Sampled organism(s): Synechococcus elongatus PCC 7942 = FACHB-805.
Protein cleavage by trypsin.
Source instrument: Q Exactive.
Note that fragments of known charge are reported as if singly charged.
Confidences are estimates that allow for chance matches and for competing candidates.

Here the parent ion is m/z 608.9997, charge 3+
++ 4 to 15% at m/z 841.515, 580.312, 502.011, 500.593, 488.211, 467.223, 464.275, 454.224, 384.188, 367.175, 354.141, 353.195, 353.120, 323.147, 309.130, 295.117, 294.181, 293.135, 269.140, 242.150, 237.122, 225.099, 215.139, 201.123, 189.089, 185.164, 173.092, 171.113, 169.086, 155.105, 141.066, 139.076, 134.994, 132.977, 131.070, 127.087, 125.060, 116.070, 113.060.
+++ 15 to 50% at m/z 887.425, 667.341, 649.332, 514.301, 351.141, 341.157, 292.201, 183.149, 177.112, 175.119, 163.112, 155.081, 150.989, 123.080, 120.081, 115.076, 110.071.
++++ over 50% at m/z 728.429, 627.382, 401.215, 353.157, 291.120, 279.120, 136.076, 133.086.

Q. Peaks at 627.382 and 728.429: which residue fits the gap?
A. With a residue mass of 101.048, threonine (T) matches the gap of 101.047.

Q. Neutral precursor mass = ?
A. From (m/z − 1.00728) × 3 we get 1823.977 Da.

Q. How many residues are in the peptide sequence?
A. Its length is 16 residues.

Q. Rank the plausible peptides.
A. HSEILSYGPLTLIPER (very strong)

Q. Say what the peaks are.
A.
mz,ion
110.071,imm(H)
136.076,imm(Y)
175.119,y1
225.099,b2
354.141,b3
384.188,y3-NH3
401.215,y3
467.223,b4
514.301,y4
580.312,b5
627.382,y5
649.332,b6-H2O
667.341,b6
728.429,y6
841.515,y7
887.425,b8

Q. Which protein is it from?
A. DNA-binding dual master transcriptional regulator RpaA (rpaA, Q31S42), residues 132 to 147.

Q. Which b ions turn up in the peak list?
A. b2, b3, b4, b5, b6 and b8.

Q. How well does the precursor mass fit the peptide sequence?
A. Expected m/z 609.0000; deviation -0.5 ppm.